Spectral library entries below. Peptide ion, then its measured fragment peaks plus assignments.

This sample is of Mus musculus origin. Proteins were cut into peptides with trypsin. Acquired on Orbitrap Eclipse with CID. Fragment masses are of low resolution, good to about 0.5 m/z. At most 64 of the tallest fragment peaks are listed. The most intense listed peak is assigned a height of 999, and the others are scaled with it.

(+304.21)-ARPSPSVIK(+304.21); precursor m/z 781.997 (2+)
451.27 294 y1
490.36 51
515.45 54 b2-NH3
532.53 90 b2
564.61 160 y2
657.07 24
663.46 25 y3
695.02 21
716.51 51 b4
729.31 26
733.99 21
740.25 24
747.12 73
747.98 37
750.06 23
750.49 115 y4
751.92 37
752.70 66
753.35 29
759.10 39
760.40 29
761.05 94
763.96 23
764.56 28
766.91 71
769.22 64
771.48 58
772.28 26
773.27 603 precursor-H2O²⁺
847.49 108 y5
883.85 24
885.46 21
936.56 25
971.69 56
999.57 115 b7
1016.79 23
1031.71 283 y7
1084.43 34
1084.95 39
1112.68 401 b8
1113.61 65 b8+i
1130.53 84
1240.58 21
1258.73 62
1315.77 23
1330.75 94
1331.61 38
1333.75 129
1384.64 31
1385.55 40
1389.03 29
1389.87 34
1390.88 122
1391.63 24
1401.90 506
1402.88 548
1403.80 258
1404.79 211
1405.77 267
1406.85 387
1407.85 999
1408.96 420
1436.81 28
1437.44 37
Confidence: 99%

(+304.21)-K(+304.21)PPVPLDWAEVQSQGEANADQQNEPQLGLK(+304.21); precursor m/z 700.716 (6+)
226.06 81
367.89 76 y4²⁺
369.32 238 b1²⁺
451.40 999 y1
452.69 235
480.67 454 y6²⁺
505.47 87
516.02 893 b4²⁺
538.69 480
564.54 387 y2
581.42 198
581.87 146
601.86 95
614.68 658
615.48 78
621.39 833 y3
622.55 161 y3+i
633.24 77
657.41 181
665.86 216
678.65 280 b7²⁺
679.36 76
680.07 85
685.89 176
686.61 305
712.45 76
716.87 211
728.47 173
729.36 100
729.94 77 y10²⁺
734.60 116 y4
735.51 96
742.38 91
747.92 256
750.91 743
771.69 306 b8²⁺
778.51 88
781.35 120
784.13 199
787.42 187
791.06 207
806.89 310
807.70 130
811.20 219
814.84 235
862.89 110
863.47 129
867.49 120
871.43 463 b10²⁺
872.29 572
876.51 318
891.27 141
895.81 226
905.51 115
906.14 130
910.15 459
921.06 201 b11²⁺
921.62 81
957.62 92
985.21 144 b12²⁺
986.56 86
1075.28 102
1076.03 87
1081.29 394
Confidence: 99%

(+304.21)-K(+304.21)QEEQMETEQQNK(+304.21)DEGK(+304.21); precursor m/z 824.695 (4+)
498.02 13
508.24 15
562.26 11
593.35 11
626.43 21 b5²⁺
627.03 13
637.51 32 y3
638.37 11 y3+i
649.92 15
650.45 15
691.84 11
705.28 13
706.37 14
714.46 12
752.59 25 y4
756.91 67
769.55 26
778.19 22 y8²⁺
784.57 12
807.04 25 b8²⁺
813.84 20
816.23 16
848.93 11
862.83 11
871.91 19
872.41 15
881.63 19
887.54 61
893.30 34 y10²⁺
894.28 12
930.66 45
935.62 19
957.82 32 y11²⁺
961.69 10
998.54 33
999.78 24
1000.66 14
1017.22 10
1022.99 59 y12²⁺
1023.78 50
1036.07 12
1036.64 16
1040.61 58
1042.17 187
1046.20 249
1047.90 999 b12-H2O²⁺ or b12-NH3²⁺
1049.13 50
1056.45 14
1057.29 29
1057.89 15
1152.09 15
1216.80 13
1253.53 11
1456.83 11
1479.33 10
1485.56 18
1489.07 11
1493.36 29
1494.26 42
1495.04 12
Confidence: 99%

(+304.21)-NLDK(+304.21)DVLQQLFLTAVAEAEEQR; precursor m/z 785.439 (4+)
229.01 31
344.10 24
432.16 84 y3
451.55 24
555.06 114
561.34 100 y4
589.01 80
592.85 192
593.70 27
632.31 105 y5
633.14 25 y5+i
637.59 44
642.01 267
647.36 53 b3
662.53 175
671.42 45
679.39 74
679.95 84
704.46 59
706.98 90
707.68 126
708.28 23
709.14 26
713.27 160
714.23 63
719.71 37
724.05 26
730.93 999
731.69 78
732.45 31
736.91 84
744.37 32 y6-NH3
752.31 26
759.42 32
761.30 121 y6
762.36 49 y6+i
763.52 54
764.68 40
767.78 57
770.06 247
776.76 44
793.69 73
832.32 192 y7
833.44 80 y7+i
836.65 86
842.91 26
860.51 107
889.11 102
903.51 103
910.59 35
913.67 30
931.52 73 y8
932.47 33 y8+i
935.53 31
962.36 74
1002.60 40
1018.87 74
1069.33 42 b13²⁺
1103.27 24
1105.32 39
1154.67 43
1341.71 45
1342.73 25
1415.80 31
Confidence: 99%

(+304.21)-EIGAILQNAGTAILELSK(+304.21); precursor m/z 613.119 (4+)
357.95 76
394.70 110
395.68 114
445.86 69
451.44 999 y1
452.38 284 y1+i
474.16 97
498.04 77
502.68 94
506.75 79
507.59 90
519.65 87
520.51 70
530.59 228
538.41 514 y2
539.19 108
539.78 75
547.76 114
548.78 165
549.90 115
555.89 79
563.94 95
566.37 142
578.00 345
580.44 102
585.14 105
594.76 195
595.49 99
595.99 113
596.81 132
597.38 73
599.33 168
600.51 71
601.98 81
604.30 209 b3
629.02 70
638.53 384
654.40 83
655.06 70
667.25 213
669.59 70
675.37 138 b4
678.51 70
685.18 94
693.59 102
694.46 203
698.55 75
710.89 89
713.25 73
718.18 140
766.89 88
770.49 73
774.76 112
775.67 281
778.92 150 b13²⁺
785.73 92
788.58 134 b5
802.11 113
835.85 163 b14²⁺
839.20 235
875.59 87 y5-H2O
890.56 110
900.13 91 b15²⁺
995.54 77
Confidence: 99%